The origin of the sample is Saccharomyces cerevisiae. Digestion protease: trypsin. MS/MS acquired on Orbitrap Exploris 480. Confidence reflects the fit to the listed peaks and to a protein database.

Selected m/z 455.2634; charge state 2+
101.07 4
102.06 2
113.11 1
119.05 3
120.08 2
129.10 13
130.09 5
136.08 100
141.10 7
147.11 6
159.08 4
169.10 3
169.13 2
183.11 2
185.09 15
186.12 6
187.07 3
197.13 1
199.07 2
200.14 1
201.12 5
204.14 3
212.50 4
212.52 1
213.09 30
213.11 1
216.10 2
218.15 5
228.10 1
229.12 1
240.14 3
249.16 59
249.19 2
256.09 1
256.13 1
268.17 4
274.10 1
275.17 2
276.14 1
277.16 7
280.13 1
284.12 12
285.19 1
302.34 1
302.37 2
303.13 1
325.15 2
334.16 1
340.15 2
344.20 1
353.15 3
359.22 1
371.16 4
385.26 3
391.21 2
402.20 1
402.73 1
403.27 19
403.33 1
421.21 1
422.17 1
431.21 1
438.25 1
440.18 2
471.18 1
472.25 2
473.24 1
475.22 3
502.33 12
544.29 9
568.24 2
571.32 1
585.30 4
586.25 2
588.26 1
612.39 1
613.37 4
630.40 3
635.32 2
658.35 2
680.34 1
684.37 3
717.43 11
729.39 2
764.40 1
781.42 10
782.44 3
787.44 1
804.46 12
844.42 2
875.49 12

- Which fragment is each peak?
  147.11,y1
585.30,y4
684.37,y5
781.42,y6
391.21,y6^2+
129.10,y1-18
130.09,y1-17
421.21,y3-17
764.40,y6-17
344.20,int. PVF
472.25,int. PVFQ
635.32,int. PVFQY
101.07,immonium Q
120.08,immonium F
136.08,immonium Y

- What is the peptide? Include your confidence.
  {"KPVFQYK": "90%"}

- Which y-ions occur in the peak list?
  y1, y4, y5 and y6.

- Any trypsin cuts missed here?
  None.

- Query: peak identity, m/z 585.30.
  m/z 585.30: y4, the last 4 residues (FQYK), charge 1+.